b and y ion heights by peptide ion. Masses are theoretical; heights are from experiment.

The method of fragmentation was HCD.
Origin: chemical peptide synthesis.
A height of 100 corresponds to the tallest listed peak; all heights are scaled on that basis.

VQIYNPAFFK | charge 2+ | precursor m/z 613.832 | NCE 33
BEGIN PEAKS
(147.1128 7) <y1>
(228.1343 100) <b2>
(294.1812 13) <y2>
(341.2183 10) <b3>
(441.2496 15) <y3>
(512.2867 2) <y4>
(609.3395 47) <y5>
(723.3824 16) <y6>
(886.4457 31) <y7>
(999.5298 46) <y8>
(1127.5884 2) <y9>
END PEAKS

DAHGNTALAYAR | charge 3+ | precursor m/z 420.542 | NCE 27
BEGIN PEAKS
(175.1190 15) <y1>
(187.0713 3) <b2>
(205.1133 1) <y3^2+>
(240.6319 3) <y4^2+>
(246.1561 13) <y2>
(297.1739 3) <y5^2+>
(298.6248 7) <b6^2+>
(324.1302 7) <b3>
(334.1433 5) <b7^2+>
(381.1517 3) <b4>
(409.2194 47) <y3>
(480.2565 100) <y4>
(495.1946 10) <b5>
(593.3406 87) <y5>
(596.2423 43) <b6>
(664.3777 3) <y6>
(667.2794 34) <b7>
(780.3635 8) <b8>
(851.4006 1) <b9>
END PEAKS

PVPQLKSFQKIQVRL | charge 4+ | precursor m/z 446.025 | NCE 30
BEGIN PEAKS
(132.1019 28) <y1>
(197.1284 22) <b2>
(288.2030 2) <y2>
(314.7107 6) <y5^2+>
(378.7581 4) <y6^2+>
(387.2714 8) <y3>
(416.2592 3) <y10^3+>
(422.2398 3) <b4>
(496.6401 5) <y12^3+>
(515.3300 38) <y4>
(516.3217 12) <y8^2+>
(528.9910 100) <y13^3+>
(559.8376 20) <y9^2+>
(562.0138 13) <y14^3+>
(623.8851 22) <y10^2+>
(628.4141 31) <y5>
(680.4272 29) <y11^2+>
(744.4565 15) <y12^2+>
(756.5090 13) <y6>
(884.5676 3) <y7>
END PEAKS

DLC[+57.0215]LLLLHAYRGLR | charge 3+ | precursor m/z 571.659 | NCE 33
BEGIN PEAKS
(175.1190 17) <y1>
(229.1183 10) <b2>
(368.2166 4) <y6^2+>
(389.1489 19) <b3>
(436.7461 16) <y7^2+>
(493.2881 25) <y8^2+>
(502.2330 6) <b4>
(549.8302 42) <y9^2+>
(606.3722 95) <y10^2+>
(615.3171 6) <b5>
(662.9142 76) <y11^2+>
(728.4011 3) <b6>
(735.4260 5) <y6>
(742.9296 100) <y12^2+>
END PEAKS

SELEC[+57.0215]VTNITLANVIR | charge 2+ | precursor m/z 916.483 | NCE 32
BEGIN PEAKS
(175.1190 16) <y1>
(217.0819 52) <b2>
(288.2030 10) <y2>
(330.1660 27) <b3>
(387.2714 6) <y3>
(459.2086 15) <b4>
(501.3144 19) <y4>
(572.3515 32) <y5>
(619.2392 7) <b5>
(685.4355 23) <y6>
(718.3076 4) <b6>
(786.4832 90) <y7>
(819.3553 3) <b7>
(899.5673 28) <y8>
(1013.6102 39) <y9>
(1046.4823 4) <b9>
(1114.6578 100) <y10>
(1213.7263 32) <y11>
(1373.7570 35) <y12>
(1502.7996 13) <y13>
(1615.8835 2) <y14>
END PEAKS

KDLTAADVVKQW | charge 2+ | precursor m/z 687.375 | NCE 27
BEGIN PEAKS
(205.0972 7) <y1>
(244.1292 20) <b2>
(333.1557 53) <y2>
(357.2133 13) <b3>
(458.2609 7) <b4>
(461.2507 47) <y3>
(529.2980 13) <b5>
(560.3191 13) <y4>
(585.3299 100) <b11^2+>
(600.3351 20) <b6>
(659.3875 13) <y5>
(715.3621 27) <b7>
(774.4145 13) <y6>
(814.4305 40) <b8>
(845.4516 13) <y7>
(913.4989 80) <b9>
(916.4887 13) <y8>
(1017.5364 13) <y9>
(1041.5939 60) <b10>
(1130.6205 7) <y10>
(1245.6473 13) <y11>
END PEAKS

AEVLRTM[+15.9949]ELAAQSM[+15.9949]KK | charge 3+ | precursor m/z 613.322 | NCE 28
BEGIN PEAKS
(147.1128 9) <y1>
(201.0870 73) <b2>
(300.1554 18) <b3>
(354.6891 18) <y6^2+>
(390.2076 18) <y7^2+>
(409.2155 5) <b7^2+>
(446.7497 9) <y8^2+>
(473.7368 36) <b8^2+>
(509.2752 18) <y4>
(530.2788 18) <b9^2+>
(565.7974 14) <b10^2+>
(569.3406 9) <b5>
(601.3159 5) <b11^2+>
(637.3338 23) <y5>
(708.3709 45) <y6>
(713.3630 18) <y12^2+>
(769.9051 55) <y13^2+>
(779.4080 59) <y7>
(819.4393 100) <y14^2+>
(883.9606 14) <y15^2+>
(892.4921 5) <y8>
(946.4662 41) <b8>
(1059.5503 9) <b9>
(1130.5874 9) <b10>
END PEAKS

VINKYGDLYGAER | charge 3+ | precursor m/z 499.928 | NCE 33
BEGIN PEAKS
(175.1190 16) <y1>
(213.1598 12) <b2>
(298.1454 6) <y5^2+>
(304.1616 5) <y2>
(327.2027 2) <b3>
(375.1987 9) <y3>
(432.2201 100) <y4>
(455.2976 2) <b4>
(586.2908 15) <y10^2+>
(595.2834 55) <y5>
(618.3610 3) <b5>
(643.3122 14) <y11^2+>
(675.3824 2) <b6>
(699.8542 4) <y12^2+>
(708.3675 20) <y6>
(790.4094 16) <b7>
(823.3945 6) <y7>
(880.4159 43) <y8>
(903.4935 8) <b8>
(1043.4792 52) <y9>
(1171.5742 2) <y10>
END PEAKS

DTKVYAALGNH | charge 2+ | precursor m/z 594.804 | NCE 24
BEGIN PEAKS
(156.0768 27) <y1>
(217.0819 4) <b2>
(270.1197 7) <y2>
(327.1411 19) <y3>
(345.1768 23) <b3>
(440.2252 17) <y4>
(444.2453 59) <b4>
(486.7667 53) <y9^2+>
(511.2623 23) <y5>
(537.2905 100) <y10^2+>
(582.2994 39) <y6>
(607.3086 16) <b5>
(678.3457 8) <b6>
(745.3628 94) <y7>
(749.3828 6) <b7>
(844.4312 54) <y8>
(862.4669 9) <b8>
(919.4883 2) <b9>
(972.5261 4) <y9>
(1033.5312 7) <b10>
END PEAKS

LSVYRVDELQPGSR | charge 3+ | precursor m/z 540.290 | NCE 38
BEGIN PEAKS
(175.1190 15) <y1>
(201.1234 13) <b2>
(208.6162 13) <y4^2+>
(262.1510 3) <y2>
(319.1725 13) <y3>
(416.2252 100) <y4>
(417.2294 15) <b7^2+>
(544.2838 10) <y5>
(578.8071 4) <y10^2+>
(619.3562 3) <b5>
(657.3679 8) <y6>
(660.3387 20) <y11^2+>
(709.8730 40) <y12^2+>
(753.3890 66) <y13^2+>
(786.4105 11) <y7>
(833.4516 14) <b7>
(901.4374 7) <y8>
(962.4942 36) <b8>
(1000.5058 6) <y9>
(1075.5782 9) <b9>
(1203.6368 2) <b10>
END PEAKS